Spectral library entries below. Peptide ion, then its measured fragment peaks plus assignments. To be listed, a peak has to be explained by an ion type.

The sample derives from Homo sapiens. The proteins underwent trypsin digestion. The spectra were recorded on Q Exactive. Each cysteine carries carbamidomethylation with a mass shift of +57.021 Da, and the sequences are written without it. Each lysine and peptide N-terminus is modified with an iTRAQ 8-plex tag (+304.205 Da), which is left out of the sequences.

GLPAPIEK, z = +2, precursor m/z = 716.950
362.23,"999" (b1)
447.32,"523" (a2)
451.31,"315" (y1)
475.31,"515" (b2)
580.36,"133" (y2)
615.41,"54" (a4)
643.41,"116" (b4)
790.49,"324" (y4)
958.58,"448" (y6)
Confidence: secure, 98%

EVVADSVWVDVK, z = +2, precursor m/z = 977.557
159.09,"274" (imm W)
305.21,"260" (intact tag)
406.26,"101" (a1)
434.25,"999" (b1)
451.32,"570" (y1)
505.33,"149" (a2)
533.32,"565" (b2)
550.38,"366" (y2)
632.39,"340" (b3)
703.43,"213" (b4)
818.45,"298" (b5)
887.47,"122" (b6-H2O)
905.48,"112" (b6)
950.55,"104" (y5)
986.55,"156" (b7-H2O)
1004.55,"158" (b7)
Confidence: secure, 99%